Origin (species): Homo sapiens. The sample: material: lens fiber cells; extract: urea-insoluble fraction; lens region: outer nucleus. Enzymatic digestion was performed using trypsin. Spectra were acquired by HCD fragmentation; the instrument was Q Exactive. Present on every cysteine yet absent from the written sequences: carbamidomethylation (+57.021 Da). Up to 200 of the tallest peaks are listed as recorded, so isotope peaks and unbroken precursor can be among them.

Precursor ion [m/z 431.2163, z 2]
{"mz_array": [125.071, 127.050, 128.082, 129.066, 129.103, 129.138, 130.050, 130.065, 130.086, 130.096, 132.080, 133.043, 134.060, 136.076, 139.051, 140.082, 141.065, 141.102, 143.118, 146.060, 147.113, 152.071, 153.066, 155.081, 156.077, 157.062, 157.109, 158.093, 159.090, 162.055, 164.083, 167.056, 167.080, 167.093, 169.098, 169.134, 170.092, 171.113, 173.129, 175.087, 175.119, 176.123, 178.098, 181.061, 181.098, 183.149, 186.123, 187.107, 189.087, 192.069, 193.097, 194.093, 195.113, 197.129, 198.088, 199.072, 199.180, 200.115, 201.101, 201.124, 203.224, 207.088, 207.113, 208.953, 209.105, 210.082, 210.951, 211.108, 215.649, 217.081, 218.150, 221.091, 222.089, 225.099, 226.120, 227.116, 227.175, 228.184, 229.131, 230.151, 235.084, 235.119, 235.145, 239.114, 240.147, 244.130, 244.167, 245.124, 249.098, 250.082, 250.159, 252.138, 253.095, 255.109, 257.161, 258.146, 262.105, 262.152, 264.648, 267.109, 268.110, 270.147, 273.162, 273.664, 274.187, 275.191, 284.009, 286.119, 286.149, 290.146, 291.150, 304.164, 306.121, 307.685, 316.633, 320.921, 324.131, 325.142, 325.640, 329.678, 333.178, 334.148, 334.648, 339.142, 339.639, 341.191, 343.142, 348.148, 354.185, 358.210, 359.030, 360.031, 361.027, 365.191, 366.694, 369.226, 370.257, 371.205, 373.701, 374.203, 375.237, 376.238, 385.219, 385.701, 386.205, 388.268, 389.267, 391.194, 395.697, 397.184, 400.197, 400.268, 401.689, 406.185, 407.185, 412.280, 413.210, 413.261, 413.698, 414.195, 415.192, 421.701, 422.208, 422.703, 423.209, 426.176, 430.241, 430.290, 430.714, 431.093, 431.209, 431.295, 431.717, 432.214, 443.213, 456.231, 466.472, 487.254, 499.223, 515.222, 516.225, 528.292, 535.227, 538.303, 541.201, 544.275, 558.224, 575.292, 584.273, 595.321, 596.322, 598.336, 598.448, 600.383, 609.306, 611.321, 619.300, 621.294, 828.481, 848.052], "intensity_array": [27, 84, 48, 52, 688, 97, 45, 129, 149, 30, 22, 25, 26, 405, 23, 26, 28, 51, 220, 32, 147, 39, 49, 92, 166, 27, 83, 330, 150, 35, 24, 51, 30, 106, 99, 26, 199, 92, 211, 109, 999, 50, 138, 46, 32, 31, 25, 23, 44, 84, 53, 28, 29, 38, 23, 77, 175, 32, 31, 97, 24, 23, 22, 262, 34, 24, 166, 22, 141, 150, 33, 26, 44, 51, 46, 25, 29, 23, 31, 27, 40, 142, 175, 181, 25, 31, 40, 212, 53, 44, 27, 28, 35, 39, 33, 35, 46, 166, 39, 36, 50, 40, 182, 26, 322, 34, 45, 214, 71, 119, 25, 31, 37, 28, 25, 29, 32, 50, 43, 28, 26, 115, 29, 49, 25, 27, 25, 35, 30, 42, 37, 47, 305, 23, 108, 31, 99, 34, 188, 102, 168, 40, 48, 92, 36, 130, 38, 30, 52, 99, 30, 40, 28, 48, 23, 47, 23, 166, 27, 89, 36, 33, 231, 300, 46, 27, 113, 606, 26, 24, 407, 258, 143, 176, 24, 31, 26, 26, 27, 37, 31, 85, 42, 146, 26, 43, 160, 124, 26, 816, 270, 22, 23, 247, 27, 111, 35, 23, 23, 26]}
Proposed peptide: EHGYISR
Confidence: very strong
Mods: none
Bonds covered: 6 of 6
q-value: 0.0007
Source protein: Heat shock protein beta-1 (HSPB1, P04792)
Residues: 130-136
Taxon: Homo sapiens
Precursor neutral mass: 860.418 Da
Order not fixed by the main ion series: none
What each peak is:
* 136.076 = immonium Y
* 157.109 = y1-18
* 158.093 = y1-17
* 175.119 = y1
* 176.123 = y1 13C
* 239.114 = a2
* 245.124 = y2-17
* 249.098 = b2-18
* 262.152 = y2
* 267.109 = b2
* 306.121 = b3-18
* 324.131 = b3
* 358.210 = y3-17
* 366.694 = y6^2
* 375.237 = y3
* 376.238 = y3 13C
* 422.208 = parent-18^2
* 422.703 = parent-17^2
* 423.209 = parent-17^2 13C
* 538.303 = y4
* 595.321 = y5
* 596.322 = y5 13C